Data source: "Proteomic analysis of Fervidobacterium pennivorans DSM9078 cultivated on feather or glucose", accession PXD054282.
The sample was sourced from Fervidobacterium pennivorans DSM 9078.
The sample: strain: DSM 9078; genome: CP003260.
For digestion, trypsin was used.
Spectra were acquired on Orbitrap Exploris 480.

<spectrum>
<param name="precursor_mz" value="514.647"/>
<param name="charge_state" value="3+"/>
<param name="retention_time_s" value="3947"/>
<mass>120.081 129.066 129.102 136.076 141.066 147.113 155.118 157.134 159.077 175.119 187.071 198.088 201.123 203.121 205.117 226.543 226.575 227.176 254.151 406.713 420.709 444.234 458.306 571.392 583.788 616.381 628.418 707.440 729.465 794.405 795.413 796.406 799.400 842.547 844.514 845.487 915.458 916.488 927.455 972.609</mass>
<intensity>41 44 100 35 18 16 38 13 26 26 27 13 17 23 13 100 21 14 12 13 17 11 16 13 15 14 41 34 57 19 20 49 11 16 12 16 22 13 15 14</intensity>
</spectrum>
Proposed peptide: GAGSALLKDIDLLKK (good)
Chemical formula: C69H124N18O21 | Monoisotopic mass: 1540.9188 Da | Organism: Fervidobacterium pennivorans | Residues whose order the peaks leave open: G1-A2, G3-L7, D9-K14
Labelled peaks: b2+ 129.066, y1-H2O+ 129.102, y1+ 147.113, y13++ 707.440, y7+ 844.514, y8+ 972.609